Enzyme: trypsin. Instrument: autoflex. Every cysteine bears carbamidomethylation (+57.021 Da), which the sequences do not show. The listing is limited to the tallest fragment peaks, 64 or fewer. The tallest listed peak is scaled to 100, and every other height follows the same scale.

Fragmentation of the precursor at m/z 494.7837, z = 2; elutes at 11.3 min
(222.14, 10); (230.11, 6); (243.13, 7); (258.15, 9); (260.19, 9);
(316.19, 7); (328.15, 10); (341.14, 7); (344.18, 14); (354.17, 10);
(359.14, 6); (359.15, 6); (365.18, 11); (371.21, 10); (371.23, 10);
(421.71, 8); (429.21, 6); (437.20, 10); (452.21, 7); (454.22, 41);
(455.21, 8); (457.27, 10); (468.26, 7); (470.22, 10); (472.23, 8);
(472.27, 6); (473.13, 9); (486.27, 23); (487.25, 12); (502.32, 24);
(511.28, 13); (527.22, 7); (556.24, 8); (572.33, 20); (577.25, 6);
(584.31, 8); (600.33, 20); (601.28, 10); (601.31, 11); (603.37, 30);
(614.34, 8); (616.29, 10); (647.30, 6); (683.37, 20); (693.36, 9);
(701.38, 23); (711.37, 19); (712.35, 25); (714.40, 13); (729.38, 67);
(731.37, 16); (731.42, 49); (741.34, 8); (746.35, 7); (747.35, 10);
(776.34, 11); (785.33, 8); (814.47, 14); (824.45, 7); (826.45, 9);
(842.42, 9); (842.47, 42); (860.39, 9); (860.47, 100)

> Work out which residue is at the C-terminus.
It is lysine (K).

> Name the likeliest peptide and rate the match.
KEQTIEIK
Confidence: secure
Alternatives: none in contention

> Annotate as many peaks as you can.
{"y2+": 260.19, "y4+": 502.32, "y5+": 603.37, "y6+": 731.42, "y7+": 860.47, "b2+": 258.15, "b4+": 487.25, "b5+": 600.33, "b6+": 729.38, "b7+": 842.47, "y3-H2O+": 371.23, "y6-NH3+": 714.40, "b4-NH3+": 470.22, "b6-H2O+": 711.37, "b6-NH3+": 712.35, "b7-H2O+": 824.45, "a6+": 701.38, "a7+": 814.47, "precursor-NH3++": 486.27, "internal IE": 243.13, "internal EQT": 359.15}

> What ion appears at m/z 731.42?
The signal at m/z 731.42 corresponds to y6+, namely the last 6 residues (QTIEIK), charge 1+.

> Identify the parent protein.
B-lymphocyte antigen CD20 (MS4A1, P11836), residues 236 to 243.

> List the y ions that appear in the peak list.
y2, y4, y5, y6 and y7.